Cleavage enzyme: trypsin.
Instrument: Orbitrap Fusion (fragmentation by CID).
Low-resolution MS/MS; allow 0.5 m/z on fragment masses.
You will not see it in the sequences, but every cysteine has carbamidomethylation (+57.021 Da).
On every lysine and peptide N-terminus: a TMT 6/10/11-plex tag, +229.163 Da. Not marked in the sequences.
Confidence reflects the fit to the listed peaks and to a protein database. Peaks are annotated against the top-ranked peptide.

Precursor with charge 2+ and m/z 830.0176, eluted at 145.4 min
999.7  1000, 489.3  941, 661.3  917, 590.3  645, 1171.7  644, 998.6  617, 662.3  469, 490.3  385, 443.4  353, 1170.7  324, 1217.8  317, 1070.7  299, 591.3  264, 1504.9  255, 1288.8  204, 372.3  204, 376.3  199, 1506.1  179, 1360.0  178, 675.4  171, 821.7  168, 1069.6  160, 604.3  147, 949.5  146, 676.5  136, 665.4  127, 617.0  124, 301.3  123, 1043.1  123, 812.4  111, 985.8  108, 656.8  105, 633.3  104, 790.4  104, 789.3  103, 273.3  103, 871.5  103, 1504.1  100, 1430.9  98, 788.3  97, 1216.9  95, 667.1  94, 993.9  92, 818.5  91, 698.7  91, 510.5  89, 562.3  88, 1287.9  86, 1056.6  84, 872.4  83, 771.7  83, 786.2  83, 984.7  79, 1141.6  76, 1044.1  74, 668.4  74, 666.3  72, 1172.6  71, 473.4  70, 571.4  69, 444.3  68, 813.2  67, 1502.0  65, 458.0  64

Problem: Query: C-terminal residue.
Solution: Lysine [K].

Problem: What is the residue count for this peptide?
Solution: The peptide is 12 residues long.

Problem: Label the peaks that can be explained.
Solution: 376.3 = y1 +K | 489.3 = y2 +L | 604.3 = y3 +D | 675.4 = y4 +A | 788.3 = y5 +L | 998.6 = y7 +PL | 1069.6 = y8 +A | 301.3 = b1 +A | 372.3 = b2 +A | 443.4 = b3 +A | 590.3 = b4 +F | 661.3 = b5 +A | 871.5 = b7 +PL | 984.7 = b8 +L | 1170.7 = b10 +AD | 273.3 = a1 | 562.3 = a4 | 633.3 = a5 | 444.3 = b3 isotope | 490.3 = y2 isotope | 591.3 = b4 isotope | 662.3 = b5 isotope

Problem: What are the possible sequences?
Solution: AAAFAPLLADLK
Confidence in the match: 0.99